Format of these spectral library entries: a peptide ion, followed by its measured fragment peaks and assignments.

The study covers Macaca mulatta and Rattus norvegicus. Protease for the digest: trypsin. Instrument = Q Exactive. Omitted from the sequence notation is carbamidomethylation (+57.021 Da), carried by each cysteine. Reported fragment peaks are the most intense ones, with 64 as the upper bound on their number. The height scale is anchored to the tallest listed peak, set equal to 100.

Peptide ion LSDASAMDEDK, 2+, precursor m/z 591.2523
84.081/10 "Imm-K-NH3"
86.097/100 "Imm-L/I"
125.107/2
129.066/3
129.102/18 "y1-H2O"
130.086/3 "y1-NH3"
136.061/16
147.112/11 "y1"
155.117/5
157.133/5
159.076/8 "internal-AS"
169.133/3
173.128/33 "a2"
175.119/3
185.092/9
201.124/17 "b2"
203.066/3 "internal-SD"
226.117/3
262.140/11 "y2"
272.171/13
274.102/5 "internal-SDA"
284.158/16
298.139/13 "b3-H2O"
316.149/17 "b3"
330.061/3
373.171/12 "y3-H2O"
391.181/10 "y3"
506.204/17 "y4"
527.247/3 "b6-H2O"
614.288/3
637.248/16 "y5"
657.290/8
701.316/10
708.283/14 "y6"
795.317/30 "y7"
799.297/5
800.392/3
866.352/14 "y8"
963.354/3
981.380/33 "y9"
1068.409/24 "y10"
Assignment confidence: secure

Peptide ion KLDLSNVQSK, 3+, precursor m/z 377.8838
84.045/28 "Imm-Q-NH3"
84.081/95 "Imm-K-NH3"
86.097/100 "Imm-L/I"
87.055/17 "Imm-N"
88.040/9 "Imm-D"
97.485/9
101.071/9 "Imm-Q"
101.107/4 "a1"
102.055/16
110.071/4
112.087/8
120.081/4
129.102/67 "y1-H2O"
130.086/24 "y1-NH3"
136.075/3
147.112/30 "y1"
161.996/3
169.097/3
173.092/4 "y3-NH3^2+"
175.118/16
186.123/4
187.143/22
197.164/9
198.086/7
199.108/14
201.122/4 "internal-LS"
216.133/4 "y2-H2O"
218.148/14
227.102/3
234.144/34 "y2"
238.117/3
246.181/4
256.128/3
288.202/4
289.185/4
311.206/3
339.202/4 "b3-H2O"
340.186/3 "b3-NH3"
344.192/15 "y3-H2O"
345.174/30 "y3-NH3"
357.211/28 "b3"
362.201/11 "y3"
388.252/3
390.233/19
401.288/3
416.257/9
426.234/8
442.300/10 "a4"
451.244/3
459.764/7
461.272/13 "y4"
470.294/21 "b4"
515.771/3
529.344/15
539.317/4 "b5-H2O"
541.260/7
558.286/9 "y5-NH3"
575.311/12 "y5"
628.315/4
636.330/4
645.312/3 "y6-NH3"
654.338/7 "b6-NH3"
671.368/7 "b6"
672.362/3
Assignment confidence: secure

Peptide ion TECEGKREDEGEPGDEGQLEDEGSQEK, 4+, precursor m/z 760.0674
215.138/16 "internal-LE-CO"
231.097/21 "b2"
240.133/12
242.076/8
243.133/9 "internal-LE"
245.076/21 "internal-ED"
258.107/8 "internal-QE"
258.144/12 "y2-H2O"
260.138/16
270.108/37 "internal-PGD"
275.207/15
276.156/14 "y2"
286.139/10
288.133/12
358.160/9 "internal-LED"
387.186/12 "y3-NH3"
399.150/18 "internal-EPGD"
456.172/8 "internal-PGDEG"
473.195/15
483.221/15
491.246/14 "y4"
548.267/54 "y5"
584.229/26 "internal-PGDEGQ"
659.297/16 "y6-H2O"
670.288/20
677.309/37 "y6"
710.782/67 "b12^2+"
711.777/15
726.992/9
784.358/21
787.821/11 "b14^2+"
792.334/85 "y7"
836.317/9
836.419/8
836.828/9 "b15-NH3^2+"
839.872/11
845.328/57 "b15^2+"
848.875/25
884.392/14
901.371/10
903.366/25 "y8-H2O"
909.858/38 "b16^2+"
912.911/17
913.401/15
921.377/100 "y8"
923.370/16
938.368/18 "b17^2+"
938.879/23
946.882/17
947.400/25
951.437/16
973.497/9
993.394/13 "b18-H2O^2+"
993.884/9 "b18-NH3^2+"
995.922/21
1002.397/46 "b18^2+"
1004.933/91
1034.460/56 "y9"
1059.438/9
1102.541/11
1105.456/10 "b9"
1190.483/9
1231.591/21
1420.565/41 "b12"
Assignment confidence: secure